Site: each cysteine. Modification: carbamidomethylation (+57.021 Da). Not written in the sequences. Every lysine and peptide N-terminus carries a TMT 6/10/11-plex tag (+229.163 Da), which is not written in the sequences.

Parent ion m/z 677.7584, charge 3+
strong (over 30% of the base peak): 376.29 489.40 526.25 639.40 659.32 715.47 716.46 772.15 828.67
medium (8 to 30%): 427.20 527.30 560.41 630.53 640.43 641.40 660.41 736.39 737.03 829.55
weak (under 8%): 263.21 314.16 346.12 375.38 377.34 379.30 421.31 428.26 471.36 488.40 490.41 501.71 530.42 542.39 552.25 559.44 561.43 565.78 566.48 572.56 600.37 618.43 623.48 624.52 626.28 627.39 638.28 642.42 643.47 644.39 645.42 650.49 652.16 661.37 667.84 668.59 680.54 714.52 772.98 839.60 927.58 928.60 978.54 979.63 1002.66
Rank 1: LAQALLYGAEVLAIK
Confidence: strong, 95%
Modified residues: only the fixed ones; Calculated monoisotopic mass: 2030.2545 Da; Precursor error: -0.6 ppm; Matched intensity: 37%; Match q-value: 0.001; From protein: Threonine synthase (Synpcc7942_2612, Q31JX7); Residues: 133-147; Measured neutral mass: 2030.253 Da; Order not shown by the fragments: L1-L6, A9-E10, V11-L12
Ion assignments: 376.29 y1+; 377.34 y1+ M+1; 471.36 y2-H2O+; 489.40 y2+; 490.41 y2+ M+1; 530.42 b8++; 560.41 y3+; 561.43 y3+ M+1; 630.53 b10++; 736.39 b12++ or y12-H2O++; 772.15 b13++; 828.67 b14++; 839.60 b6+; 1002.66 b7+

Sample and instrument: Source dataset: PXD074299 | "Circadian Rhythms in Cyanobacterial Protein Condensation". The origin of the sample is Synechococcus elongatus PCC 7942 = FACHB-805. Conditions of this sample: strain: PCC 7942; time: dusk; extract: soluble supernatant fraction. Protease: trypsin. Acquisition: CID on Orbitrap Fusion Lumos. Fragment tolerance: 0.5 m/z.